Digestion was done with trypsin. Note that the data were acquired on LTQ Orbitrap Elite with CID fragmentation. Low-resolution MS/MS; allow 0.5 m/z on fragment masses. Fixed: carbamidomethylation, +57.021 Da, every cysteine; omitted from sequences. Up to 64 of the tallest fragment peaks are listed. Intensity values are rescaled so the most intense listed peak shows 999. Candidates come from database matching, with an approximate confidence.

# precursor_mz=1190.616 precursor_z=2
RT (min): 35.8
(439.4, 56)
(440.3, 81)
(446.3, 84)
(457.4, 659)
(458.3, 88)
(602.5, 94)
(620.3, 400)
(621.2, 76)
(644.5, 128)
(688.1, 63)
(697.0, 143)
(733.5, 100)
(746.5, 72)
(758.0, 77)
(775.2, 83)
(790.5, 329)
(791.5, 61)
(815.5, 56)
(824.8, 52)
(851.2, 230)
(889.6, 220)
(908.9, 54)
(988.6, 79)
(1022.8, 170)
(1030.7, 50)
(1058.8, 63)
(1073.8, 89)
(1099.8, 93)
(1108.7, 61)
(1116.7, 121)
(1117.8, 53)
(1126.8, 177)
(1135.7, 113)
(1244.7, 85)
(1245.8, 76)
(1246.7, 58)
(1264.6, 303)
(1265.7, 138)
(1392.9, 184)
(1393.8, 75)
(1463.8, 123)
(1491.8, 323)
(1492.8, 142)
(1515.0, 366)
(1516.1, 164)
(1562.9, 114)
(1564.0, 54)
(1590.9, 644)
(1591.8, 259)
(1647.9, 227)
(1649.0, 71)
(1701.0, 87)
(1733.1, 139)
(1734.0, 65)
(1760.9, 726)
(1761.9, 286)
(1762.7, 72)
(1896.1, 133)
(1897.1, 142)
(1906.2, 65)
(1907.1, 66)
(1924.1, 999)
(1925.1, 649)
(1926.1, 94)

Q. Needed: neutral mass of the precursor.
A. From (m/z − 1.00728) × 2 we get 2379.217 Da.

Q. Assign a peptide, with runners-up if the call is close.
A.
1) AYTTQDADRIEQVVGLYPNVK 99%

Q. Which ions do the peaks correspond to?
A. 457.4 = y4 | 620.3 = y5 | 790.5 = y7 | 889.6 = y8 | 988.6 = y9 | 1116.7 = y10 | 1515.0 = y13 | 758.0 = y13++ | 1701.0 = y15 | 851.2 = y15++ | 908.9 = y16++ | 1073.8 = y19++ | 1135.7 = b10 | 1264.6 = b11 | 1392.9 = b12 | 697.0 = b12++ | 1491.8 = b13 | 746.5 = b13++ | 1590.9 = b14 | 1647.9 = b15 | 824.8 = b15++ | 1760.9 = b16 | 1924.1 = b17 | 439.4 = y4-H2O | 440.3 = y4-NH3 | 602.5 = y5-H2O | 1099.8 = y10-NH3 | 1906.2 = b17-H2O | 1463.8 = a13 | 1562.9 = a14 | 1896.1 = a17 | 733.5 = y6 or b7-H2O | 458.3 = y4 iso1 | 621.2 = y5 iso1 | 791.5 = y7 iso1 | 1265.7 = b11 iso1 | 1393.8 = b12 iso1 | 1492.8 = b13 iso1 | 1516.1 = y13 iso1 | 1591.8 = b14 iso1 | 1649.0 = b15 iso1 | 1761.9 = b16 iso1 | 1925.1 = b17 iso1

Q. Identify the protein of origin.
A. Protein transporter, outer bacterial membrane secretin (Secretin) family (MXAN_3106, Q1D7R4, Myxococcus xanthus), residues 132 to 152.

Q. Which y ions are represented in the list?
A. y4, y5, y7, y8, y9, y10, y13, y15, y16 and y19.

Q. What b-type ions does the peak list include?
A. b10, b11, b12, b13, b14, b15, b16 and b17.

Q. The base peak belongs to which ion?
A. For m/z 1924.1, the assignment is b17: the first 17 residues (AYTTQDADRIEQVVGLY), charge 1+.